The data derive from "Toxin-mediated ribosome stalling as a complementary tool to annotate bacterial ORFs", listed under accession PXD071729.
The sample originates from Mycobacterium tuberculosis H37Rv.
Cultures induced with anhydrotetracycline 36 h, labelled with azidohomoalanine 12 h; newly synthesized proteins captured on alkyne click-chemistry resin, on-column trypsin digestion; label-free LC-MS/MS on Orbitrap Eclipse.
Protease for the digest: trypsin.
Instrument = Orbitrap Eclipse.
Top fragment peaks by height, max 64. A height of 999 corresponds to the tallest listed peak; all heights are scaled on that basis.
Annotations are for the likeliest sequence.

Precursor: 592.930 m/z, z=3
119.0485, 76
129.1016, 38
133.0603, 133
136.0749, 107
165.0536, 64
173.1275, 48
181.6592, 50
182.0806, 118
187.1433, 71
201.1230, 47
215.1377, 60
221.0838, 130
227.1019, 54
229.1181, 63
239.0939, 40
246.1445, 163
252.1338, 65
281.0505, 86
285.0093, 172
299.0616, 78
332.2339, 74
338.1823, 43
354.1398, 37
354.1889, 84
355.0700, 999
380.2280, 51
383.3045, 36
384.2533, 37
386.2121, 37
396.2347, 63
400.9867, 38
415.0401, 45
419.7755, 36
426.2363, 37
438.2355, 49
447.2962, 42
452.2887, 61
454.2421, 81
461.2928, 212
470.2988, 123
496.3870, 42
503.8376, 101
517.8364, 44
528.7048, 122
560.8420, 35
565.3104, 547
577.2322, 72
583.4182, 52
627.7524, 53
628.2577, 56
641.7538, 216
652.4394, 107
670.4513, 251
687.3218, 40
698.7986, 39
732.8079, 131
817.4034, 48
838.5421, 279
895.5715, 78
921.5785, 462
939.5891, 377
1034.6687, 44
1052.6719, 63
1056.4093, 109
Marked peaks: y1 +Y at 182.0806; b3 +TDH at 354.1398; b9 at 1056.4093; b9++ at 528.7048; b10++ +P at 577.2322; b11++ +E at 641.7538; b13-H2O++ at 732.8079; imm Y at 136.0749
Peptide candidates:
1. TDHFTHSDDPELSLY | 65%
Measured neutral mass: 1775.768 Da